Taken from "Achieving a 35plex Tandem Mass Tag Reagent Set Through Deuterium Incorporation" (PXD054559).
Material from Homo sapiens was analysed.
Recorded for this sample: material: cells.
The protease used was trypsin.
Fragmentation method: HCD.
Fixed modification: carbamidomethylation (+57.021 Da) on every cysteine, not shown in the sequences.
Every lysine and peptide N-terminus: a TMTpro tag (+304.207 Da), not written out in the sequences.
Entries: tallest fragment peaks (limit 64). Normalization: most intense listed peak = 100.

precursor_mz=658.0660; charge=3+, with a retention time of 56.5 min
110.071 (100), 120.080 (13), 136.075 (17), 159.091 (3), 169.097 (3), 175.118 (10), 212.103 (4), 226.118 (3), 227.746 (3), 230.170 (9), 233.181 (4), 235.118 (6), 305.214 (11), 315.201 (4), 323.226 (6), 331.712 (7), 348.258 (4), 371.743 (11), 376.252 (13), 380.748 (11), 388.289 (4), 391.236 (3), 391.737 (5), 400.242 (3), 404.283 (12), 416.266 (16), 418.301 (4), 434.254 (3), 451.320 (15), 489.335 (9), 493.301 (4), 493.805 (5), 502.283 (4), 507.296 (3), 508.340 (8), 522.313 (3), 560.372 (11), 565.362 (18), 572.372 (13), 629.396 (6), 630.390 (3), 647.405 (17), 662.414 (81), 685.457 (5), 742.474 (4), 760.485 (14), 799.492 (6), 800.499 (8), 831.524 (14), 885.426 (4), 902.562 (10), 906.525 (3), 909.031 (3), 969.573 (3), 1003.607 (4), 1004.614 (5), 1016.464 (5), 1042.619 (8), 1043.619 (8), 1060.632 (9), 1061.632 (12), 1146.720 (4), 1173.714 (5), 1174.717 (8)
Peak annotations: 110.071 is imm(H); 662.414 is y4; 565.362 is y3; 647.405 is b4; 451.320 is y1; 760.485 is b5; 831.524 is b6; 376.252 is b1; 560.372 is b3; 305.214 is cleaved tag; 902.562 is b7; 489.335 is b2; 1060.632 is b9; 1043.619 is b9-H2O 13C; 1042.619 is b9-H2O; 508.340 is y2; 331.712 is y4 2+; 629.396 is b4-H2O; 235.118 is internal HP; 1173.714 is b10; 1004.614 is b8 13C; 1003.607 is b8; 742.474 is b5-H2O; 212.103 is internal PGG; 348.258 is a1; 400.242 is y5 2+; 969.573 is y7
Best hit: AIASLAATGLHPGGK, very high
Monoisotopic mass: 1971.1762 Da; Share of listed intensity explained: 63%; Backbone bonds with an ion: 14 of 14; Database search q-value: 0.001; Taxon: Homo sapiens; Precursor neutral mass: 1971.176 Da; Residues whose order the peaks leave open: none